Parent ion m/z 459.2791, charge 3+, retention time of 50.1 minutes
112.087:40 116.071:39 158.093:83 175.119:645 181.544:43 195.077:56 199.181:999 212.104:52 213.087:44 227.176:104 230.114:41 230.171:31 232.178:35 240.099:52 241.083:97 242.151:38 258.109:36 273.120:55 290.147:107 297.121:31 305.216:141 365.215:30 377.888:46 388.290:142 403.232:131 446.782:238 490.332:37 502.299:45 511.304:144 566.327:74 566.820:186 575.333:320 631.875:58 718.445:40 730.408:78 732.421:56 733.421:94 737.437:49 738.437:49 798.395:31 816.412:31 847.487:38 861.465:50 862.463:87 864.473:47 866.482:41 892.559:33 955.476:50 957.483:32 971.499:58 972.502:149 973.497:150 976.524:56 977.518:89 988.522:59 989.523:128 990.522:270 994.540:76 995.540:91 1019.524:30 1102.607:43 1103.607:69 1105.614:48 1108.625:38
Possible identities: {"LIQEGK[TMTpro]LDR": "99%"}
Chemical formula: C54[13C]7H107N15[15N]2O18
Share of listed intensity explained: 57%
Backbone bonds with an ion: 7 of 8
Stretches of unproven order: G5-K6
Labelled peaks: 175.119 y1 | 290.147 y2 | 403.232 y3 | 892.559 y5 | 446.782 y5 2+ | 511.304 y6 2+ | 575.333 y7 2+ | 631.875 y8 2+ | 227.176 b2 | 158.093 y1-NH3 | 273.120 y2-NH3 | 502.299 y6-H2O 2+ | 566.327 y7-H2O 2+ | 566.820 y7-NH3 2+ | 199.181 a2 | 230.114 internal QE-CO | 240.099 internal QE-H2O | 242.151 internal IQ | 258.109 internal QE | 490.332 internal GK[TMTpro] | 718.445 internal GK[TMTpro]LD | 112.087 imm. R-NH3 | 305.216 cleaved tag

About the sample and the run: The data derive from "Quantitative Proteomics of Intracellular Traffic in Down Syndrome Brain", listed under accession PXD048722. This sample is of Mus musculus origin. Peptides were generated by digestion with trypsin. Analysis was carried out on Orbitrap Fusion.